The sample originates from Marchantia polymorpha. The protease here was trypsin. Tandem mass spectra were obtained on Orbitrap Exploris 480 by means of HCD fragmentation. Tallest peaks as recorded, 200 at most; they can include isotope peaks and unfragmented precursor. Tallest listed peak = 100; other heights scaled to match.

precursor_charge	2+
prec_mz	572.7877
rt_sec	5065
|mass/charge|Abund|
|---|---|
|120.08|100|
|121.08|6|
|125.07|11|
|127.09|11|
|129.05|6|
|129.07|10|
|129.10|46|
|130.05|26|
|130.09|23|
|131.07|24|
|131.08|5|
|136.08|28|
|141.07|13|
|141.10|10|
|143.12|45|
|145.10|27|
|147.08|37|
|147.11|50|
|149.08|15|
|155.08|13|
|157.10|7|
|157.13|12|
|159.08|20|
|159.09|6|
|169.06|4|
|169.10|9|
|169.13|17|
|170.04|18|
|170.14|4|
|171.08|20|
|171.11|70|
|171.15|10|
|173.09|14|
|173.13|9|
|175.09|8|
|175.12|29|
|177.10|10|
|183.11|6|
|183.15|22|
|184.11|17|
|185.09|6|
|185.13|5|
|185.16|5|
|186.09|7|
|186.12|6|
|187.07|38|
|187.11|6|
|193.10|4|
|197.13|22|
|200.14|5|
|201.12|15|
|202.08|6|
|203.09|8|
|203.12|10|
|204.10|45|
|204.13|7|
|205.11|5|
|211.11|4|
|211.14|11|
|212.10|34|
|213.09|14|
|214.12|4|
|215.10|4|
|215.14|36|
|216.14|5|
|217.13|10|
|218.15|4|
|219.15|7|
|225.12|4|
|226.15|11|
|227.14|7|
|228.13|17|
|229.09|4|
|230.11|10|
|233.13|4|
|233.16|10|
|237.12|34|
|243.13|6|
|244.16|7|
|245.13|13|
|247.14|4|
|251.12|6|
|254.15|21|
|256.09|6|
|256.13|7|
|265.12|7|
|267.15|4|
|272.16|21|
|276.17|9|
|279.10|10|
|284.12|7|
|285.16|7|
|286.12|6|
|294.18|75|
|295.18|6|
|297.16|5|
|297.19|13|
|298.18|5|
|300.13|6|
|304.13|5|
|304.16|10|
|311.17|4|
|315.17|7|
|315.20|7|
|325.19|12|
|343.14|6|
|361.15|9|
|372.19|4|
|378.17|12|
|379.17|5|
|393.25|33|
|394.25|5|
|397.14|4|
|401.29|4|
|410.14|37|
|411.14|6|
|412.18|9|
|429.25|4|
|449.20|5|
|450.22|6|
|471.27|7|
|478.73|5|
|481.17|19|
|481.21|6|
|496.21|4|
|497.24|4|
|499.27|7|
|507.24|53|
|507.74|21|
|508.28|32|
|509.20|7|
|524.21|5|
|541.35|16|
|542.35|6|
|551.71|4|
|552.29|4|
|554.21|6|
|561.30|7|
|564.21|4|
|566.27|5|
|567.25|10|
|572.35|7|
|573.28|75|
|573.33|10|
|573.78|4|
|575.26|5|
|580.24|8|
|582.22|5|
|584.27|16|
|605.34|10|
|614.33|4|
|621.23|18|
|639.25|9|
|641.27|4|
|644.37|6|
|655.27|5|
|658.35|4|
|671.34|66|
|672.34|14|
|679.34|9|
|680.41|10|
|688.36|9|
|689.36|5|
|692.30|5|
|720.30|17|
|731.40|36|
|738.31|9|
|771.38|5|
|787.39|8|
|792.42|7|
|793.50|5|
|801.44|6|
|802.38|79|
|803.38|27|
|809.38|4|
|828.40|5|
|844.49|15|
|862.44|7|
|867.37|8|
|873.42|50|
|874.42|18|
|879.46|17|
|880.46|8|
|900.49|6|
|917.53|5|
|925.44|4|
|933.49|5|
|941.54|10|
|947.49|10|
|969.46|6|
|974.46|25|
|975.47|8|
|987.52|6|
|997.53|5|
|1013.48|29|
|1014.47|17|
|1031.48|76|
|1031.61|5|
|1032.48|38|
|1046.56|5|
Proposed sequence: IGTAMYDVFK
Estimated confidence: 99%
Chemical formula: C53H81N11O15S | Calculated mass: 1143.5634 Da | Explained intensity: 50% | Bonds covered: 9 of 9 | Source protein: Succinate--CoA ligase [ADP-forming] subunit alpha, mitochondrial (AXG93_319s1050, A0A176W4L5) | Residues: 316-325 | Species: Marchantia polymorpha | Neutral mass: 1143.561 Da
Interpreted peaks: Imm-F 120.08 | Imm-F isotope 121.08 | y1-H2O 129.10 | y1-NH3 130.09 | internal GT-CO 131.08 | Imm-Y 136.08 | internal GT-H2O 141.07 | a2 143.12 | internal TA-CO 145.10 | y1 147.11 | internal TA-H2O 155.08 | internal GT 159.08 | b2 171.11 | internal TA 173.09 | internal AM-CO 175.09 | internal DV-CO 187.11 | internal AM 203.09 | internal GTA-H2O 212.10 | internal DV 215.10 | internal VF-CO 219.15 | internal GTA 230.11 | a3 244.16 | internal VF 247.14 | b3-H2O 254.15 | b3 272.16 | y2-H2O 276.17 | internal YD 279.10 | internal TAM-H2O 286.12 | y2 294.18 | y2 isotope 295.18 | internal TAM 304.13 | b4-H2O 325.19 | internal GTAM 361.15 | internal YDV 378.17 | internal YDV isotope 379.17 | y3 393.25 | y3 isotope 394.25 | internal MYD 410.14 | internal MYD isotope 411.14 | y8-H2O 2+ 478.73 | internal AMYD 481.17 | y9-H2O 2+ 507.24 | y9-H2O 2+ isotope 507.74 | y4 508.28 | internal MYDV 509.20 | y5 671.34 | y5 isotope 672.34 | y6 802.38 | y6 isotope 803.38 | y7 873.42 | y7 isotope 874.42 | y8 974.46 | y8 isotope 975.47 | y9-H2O 1013.48 | y9-H2O isotope 1014.47 | y9 1031.48 | y9 isotope 1032.48